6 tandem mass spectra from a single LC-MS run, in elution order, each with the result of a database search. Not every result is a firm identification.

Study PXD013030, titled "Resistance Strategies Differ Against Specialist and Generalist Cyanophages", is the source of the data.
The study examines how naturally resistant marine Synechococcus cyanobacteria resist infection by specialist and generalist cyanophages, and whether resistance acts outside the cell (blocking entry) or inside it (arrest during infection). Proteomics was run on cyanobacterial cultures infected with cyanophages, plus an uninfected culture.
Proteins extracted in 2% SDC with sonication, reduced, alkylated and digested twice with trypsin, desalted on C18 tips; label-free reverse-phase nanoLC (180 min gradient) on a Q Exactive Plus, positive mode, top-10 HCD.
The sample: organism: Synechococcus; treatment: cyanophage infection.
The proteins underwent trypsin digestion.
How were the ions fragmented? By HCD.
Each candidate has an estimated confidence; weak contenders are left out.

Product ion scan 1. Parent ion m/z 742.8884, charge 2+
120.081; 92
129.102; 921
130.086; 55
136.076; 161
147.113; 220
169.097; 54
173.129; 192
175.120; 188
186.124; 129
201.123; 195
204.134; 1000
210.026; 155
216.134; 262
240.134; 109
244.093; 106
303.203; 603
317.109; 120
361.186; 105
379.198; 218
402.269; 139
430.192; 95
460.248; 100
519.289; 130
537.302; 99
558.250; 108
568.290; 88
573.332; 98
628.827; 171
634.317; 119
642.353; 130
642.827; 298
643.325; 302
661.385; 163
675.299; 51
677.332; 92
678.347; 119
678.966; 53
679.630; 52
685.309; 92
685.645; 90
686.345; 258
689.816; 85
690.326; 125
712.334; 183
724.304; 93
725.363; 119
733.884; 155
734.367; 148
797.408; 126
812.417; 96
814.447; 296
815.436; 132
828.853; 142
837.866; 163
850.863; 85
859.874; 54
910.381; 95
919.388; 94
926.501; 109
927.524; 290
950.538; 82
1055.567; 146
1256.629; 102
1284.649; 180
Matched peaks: 147.113 = y1 +K, 204.134 = y2 +G, 303.203 = y3 +V, 402.269 = y4 +V, 661.385 = y7 +TGT, 814.447 = y8 +H[+15.9949], 927.524 = y9 +L, 1284.649 = y13, 642.827 = y13++, 686.345 = y14++ +S, 201.123 = b2 +LS, 430.192 = b5 +GGD, 558.250 = b6 +Q, 129.102 = y1-H2O, 130.086 = y1-NH3, 186.124 = y2-H2O, 797.408 = y8-NH3, 519.289 = y10-H2O++, 634.317 = y13-NH3++, 677.332 = y14-H2O++, 240.134 = b3-H2O, 173.129 = a2, 733.884 = precursor-H2O++, 734.367 = precursor-NH3++, 244.093 = DQ internal, 317.109 = SGGD internal, 643.325 = y13++ iso1
Top candidate: LSGGDQLH[+15.9949]TGTVVGK
P(correct): 90%
Mods: oxidation on H8
Monoisotopic mass: 1483.7631 Da

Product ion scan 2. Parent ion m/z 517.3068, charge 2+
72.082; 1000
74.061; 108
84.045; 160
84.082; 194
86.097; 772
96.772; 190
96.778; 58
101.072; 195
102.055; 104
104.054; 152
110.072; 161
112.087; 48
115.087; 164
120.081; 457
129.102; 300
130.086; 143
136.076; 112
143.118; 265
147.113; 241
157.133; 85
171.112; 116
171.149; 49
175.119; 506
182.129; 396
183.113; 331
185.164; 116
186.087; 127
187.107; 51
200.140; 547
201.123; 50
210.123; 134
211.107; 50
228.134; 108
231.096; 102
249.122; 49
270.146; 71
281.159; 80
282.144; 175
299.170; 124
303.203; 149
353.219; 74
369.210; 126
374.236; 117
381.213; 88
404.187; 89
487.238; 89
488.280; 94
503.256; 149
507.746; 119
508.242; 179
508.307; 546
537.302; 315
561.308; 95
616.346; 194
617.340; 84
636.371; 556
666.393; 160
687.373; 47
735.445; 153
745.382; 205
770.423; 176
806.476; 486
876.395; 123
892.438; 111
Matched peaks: 147.113 = y1 +K, 303.203 = y3 +GV, 374.236 = y4 +A, 537.302 = y5 +Y, 636.371 = y6 +V, 735.445 = y7 +V, 806.476 = y8 +A, 228.134 = b2 +QV, 299.170 = b3 +A, 129.102 = y1-H2O, 130.086 = y1-NH3, 210.123 = b2-H2O, 211.107 = b2-NH3, 281.159 = b3-H2O, 282.144 = b3-NH3, 381.213 = b4-NH3, 770.423 = b8-H2O, 101.072 = a1, 200.140 = a2, 143.118 = VA-CO internal, 171.112 = VA internal, 72.082 = imm. V, 84.045 = imm. Q-NH3, 84.082 = imm. K-NH3, 136.076 = imm. Y
Top candidate: QVAVVYAGVK
P(correct): 99%
Mods: none
Monoisotopic mass: 1032.5968 Da

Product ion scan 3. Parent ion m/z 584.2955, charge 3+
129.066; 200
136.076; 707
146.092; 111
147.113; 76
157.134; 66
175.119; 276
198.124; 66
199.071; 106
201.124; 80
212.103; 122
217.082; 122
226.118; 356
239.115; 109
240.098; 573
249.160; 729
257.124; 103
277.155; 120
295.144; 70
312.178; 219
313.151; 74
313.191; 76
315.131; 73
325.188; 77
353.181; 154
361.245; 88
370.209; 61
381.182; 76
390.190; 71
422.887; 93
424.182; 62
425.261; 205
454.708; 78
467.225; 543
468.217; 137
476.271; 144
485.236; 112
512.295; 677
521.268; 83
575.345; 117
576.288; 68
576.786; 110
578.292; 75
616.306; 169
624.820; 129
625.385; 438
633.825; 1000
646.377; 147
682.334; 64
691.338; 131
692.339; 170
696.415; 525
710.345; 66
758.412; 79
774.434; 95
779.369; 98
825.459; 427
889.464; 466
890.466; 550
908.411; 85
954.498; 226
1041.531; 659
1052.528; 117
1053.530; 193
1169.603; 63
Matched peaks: no ion series assigned
Top candidate: unidentified

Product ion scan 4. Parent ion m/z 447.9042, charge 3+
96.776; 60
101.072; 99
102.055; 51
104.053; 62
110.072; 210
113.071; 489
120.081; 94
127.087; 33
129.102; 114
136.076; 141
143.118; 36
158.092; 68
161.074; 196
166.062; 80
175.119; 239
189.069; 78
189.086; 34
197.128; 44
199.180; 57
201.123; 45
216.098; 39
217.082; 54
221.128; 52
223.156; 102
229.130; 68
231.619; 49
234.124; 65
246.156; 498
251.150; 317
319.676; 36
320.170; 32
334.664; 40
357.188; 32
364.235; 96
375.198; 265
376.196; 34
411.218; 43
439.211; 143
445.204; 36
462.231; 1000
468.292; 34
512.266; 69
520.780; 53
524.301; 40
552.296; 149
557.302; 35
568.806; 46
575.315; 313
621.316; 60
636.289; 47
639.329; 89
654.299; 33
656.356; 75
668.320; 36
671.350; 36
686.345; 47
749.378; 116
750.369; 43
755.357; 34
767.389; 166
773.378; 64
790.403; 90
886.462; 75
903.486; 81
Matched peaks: 175.119 = y1 +R, 246.156 = y2 +A, 375.198 = y3 +E, 462.231 = y4 +S, 231.619 = y4++, 575.315 = y5 +L, 790.403 = y7 +SQ, 903.486 = y8 +I, 520.780 = y9++ +H, 189.069 = b2 +GM, 439.211 = b4 +IH, 552.296 = b5 +I, 639.329 = b6 +S, 320.170 = b6++, 767.389 = b7 +Q, 158.092 = y1-NH3, 229.130 = y2-NH3, 357.188 = y3-H2O, 445.204 = y4-NH3, 557.302 = y5-H2O, 686.345 = y6-NH3, 773.378 = y7-NH3, 886.462 = y8-NH3, 512.266 = y9-NH3++, 568.806 = y10-NH3++, 621.316 = b6-H2O, 749.378 = b7-H2O, 161.074 = a2, 411.218 = a4, 524.301 = a5, 671.350 = precursor++, 189.086 = SE-CO internal, 201.123 = IS internal, 216.098 = SQ internal, 217.082 = SE internal, 223.156 = IH-CO internal, 251.150 = IH internal, 364.235 = IHI internal, 101.072 = imm. Q, 102.055 = imm. E, 104.053 = imm. M, 110.072 = imm. H
Top candidate: GMIHISQLSEAR
P(correct): 99%
Mods: none
Monoisotopic mass: 1340.6871 Da

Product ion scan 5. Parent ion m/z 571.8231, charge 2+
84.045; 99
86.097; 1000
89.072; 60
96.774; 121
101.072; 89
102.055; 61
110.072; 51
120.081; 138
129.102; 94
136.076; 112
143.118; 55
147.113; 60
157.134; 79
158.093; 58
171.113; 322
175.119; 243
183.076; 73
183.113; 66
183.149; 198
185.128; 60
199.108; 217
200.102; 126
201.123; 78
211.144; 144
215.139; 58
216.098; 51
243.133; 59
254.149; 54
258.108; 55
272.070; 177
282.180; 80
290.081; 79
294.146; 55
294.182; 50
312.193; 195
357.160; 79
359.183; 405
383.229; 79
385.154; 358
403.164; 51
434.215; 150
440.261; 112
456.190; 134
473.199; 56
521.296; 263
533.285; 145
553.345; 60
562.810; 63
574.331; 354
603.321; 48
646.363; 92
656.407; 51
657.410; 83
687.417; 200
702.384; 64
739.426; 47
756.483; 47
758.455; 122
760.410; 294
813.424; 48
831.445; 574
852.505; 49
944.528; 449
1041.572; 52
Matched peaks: 175.119 = y1 +R, 434.215 = y3 +GW[+15.9949], 533.285 = y4 +V, 646.363 = y5 +L, 760.410 = y6 +N, 831.445 = y7 +A, 944.528 = y8 +L, 1041.572 = y9 +P, 521.296 = y9++, 199.108 = b2 +TP, 312.193 = b3 +L, 383.229 = b4 +A, 158.093 = y1-NH3, 359.183 = y2-H2O, 294.182 = b3-H2O, 171.113 = a2, 562.810 = precursor-H2O++, 157.134 = LA-CO internal, 183.149 = PL-CO internal, 185.128 = LA internal, 211.144 = PL internal, 282.180 = PLA internal, 86.097 = imm. L/I
Top candidate: TPLANLVGW[+15.9949]R
P(correct): 75%
Next best: anything else, 25%

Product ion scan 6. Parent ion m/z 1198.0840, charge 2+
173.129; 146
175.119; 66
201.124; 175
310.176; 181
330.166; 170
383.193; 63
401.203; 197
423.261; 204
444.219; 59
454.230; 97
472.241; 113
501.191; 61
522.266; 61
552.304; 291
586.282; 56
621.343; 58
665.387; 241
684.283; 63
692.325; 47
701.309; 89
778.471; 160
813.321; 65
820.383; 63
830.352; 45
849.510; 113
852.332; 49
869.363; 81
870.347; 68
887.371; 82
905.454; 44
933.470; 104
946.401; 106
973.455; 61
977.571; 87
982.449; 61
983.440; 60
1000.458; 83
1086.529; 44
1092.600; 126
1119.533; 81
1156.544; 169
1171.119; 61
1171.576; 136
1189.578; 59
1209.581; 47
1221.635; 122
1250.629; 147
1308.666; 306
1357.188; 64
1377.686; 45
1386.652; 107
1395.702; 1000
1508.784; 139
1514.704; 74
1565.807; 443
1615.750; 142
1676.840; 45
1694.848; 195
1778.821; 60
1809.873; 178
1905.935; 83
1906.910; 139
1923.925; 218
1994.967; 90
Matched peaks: no ion series assigned
Top candidate: no peptide assigned